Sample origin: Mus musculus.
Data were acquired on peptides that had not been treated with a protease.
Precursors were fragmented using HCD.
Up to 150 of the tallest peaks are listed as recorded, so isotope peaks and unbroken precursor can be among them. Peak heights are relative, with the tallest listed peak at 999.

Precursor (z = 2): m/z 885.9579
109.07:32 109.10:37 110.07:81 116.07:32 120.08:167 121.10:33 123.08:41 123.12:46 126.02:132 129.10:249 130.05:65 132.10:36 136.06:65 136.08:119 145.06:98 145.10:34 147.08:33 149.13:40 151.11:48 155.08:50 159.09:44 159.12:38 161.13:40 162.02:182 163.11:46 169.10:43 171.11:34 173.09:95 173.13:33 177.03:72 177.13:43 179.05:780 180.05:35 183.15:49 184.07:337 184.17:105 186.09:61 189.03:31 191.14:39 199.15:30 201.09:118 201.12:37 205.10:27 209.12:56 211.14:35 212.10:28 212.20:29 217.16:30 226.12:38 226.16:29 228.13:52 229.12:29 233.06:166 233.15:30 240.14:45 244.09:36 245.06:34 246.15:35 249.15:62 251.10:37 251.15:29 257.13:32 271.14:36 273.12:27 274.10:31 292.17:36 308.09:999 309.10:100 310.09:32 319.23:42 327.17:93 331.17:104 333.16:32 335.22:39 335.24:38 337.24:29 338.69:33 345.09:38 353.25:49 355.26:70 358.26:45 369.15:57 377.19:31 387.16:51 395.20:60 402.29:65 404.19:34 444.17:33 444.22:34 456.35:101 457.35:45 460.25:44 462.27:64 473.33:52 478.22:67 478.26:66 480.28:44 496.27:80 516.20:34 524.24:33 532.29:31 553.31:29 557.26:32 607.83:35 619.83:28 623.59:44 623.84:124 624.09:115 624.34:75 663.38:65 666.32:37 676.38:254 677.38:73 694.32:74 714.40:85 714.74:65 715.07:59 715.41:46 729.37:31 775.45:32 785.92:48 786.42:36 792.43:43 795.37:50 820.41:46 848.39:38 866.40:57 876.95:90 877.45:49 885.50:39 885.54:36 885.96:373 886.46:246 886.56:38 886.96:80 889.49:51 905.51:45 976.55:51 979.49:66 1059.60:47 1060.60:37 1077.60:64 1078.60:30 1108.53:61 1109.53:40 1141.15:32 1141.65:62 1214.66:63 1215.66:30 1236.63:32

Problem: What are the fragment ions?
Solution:
mz,ion
132.10,y1
663.38,y6
792.43,y7
905.51,y8
976.55,y9
1077.60,y10
1214.66,y11
607.83,y11²⁺
785.92,y15²⁺
201.09,b2
444.17,b5
557.26,b6
694.32,b7
795.37,b8
866.40,b9
979.49,b10
1108.53,b11
1236.63,b12
820.41,b16²⁺
848.39,b9-H2O
173.09,a2
666.32,a7
876.95,precursor-H2O²⁺
885.96,precursor²⁺
110.07,imm. H
120.08,imm. F
786.42,y15²⁺ M+1
877.45,precursor-H2O²⁺ M+1
886.46,precursor²⁺ M+1
886.96,precursor²⁺ M+2
1078.60,y10 M+1
1109.53,b11 M+1
1215.66,y11 M+1

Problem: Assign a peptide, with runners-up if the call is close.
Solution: AEAGDLHTALEKFGQAI 99%

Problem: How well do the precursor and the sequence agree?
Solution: Theory gives m/z 885.9547; the error is then +3.6 ppm.

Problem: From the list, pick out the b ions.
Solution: b2, b5, b6, b7, b8, b9, b10, b11, b12 and b16.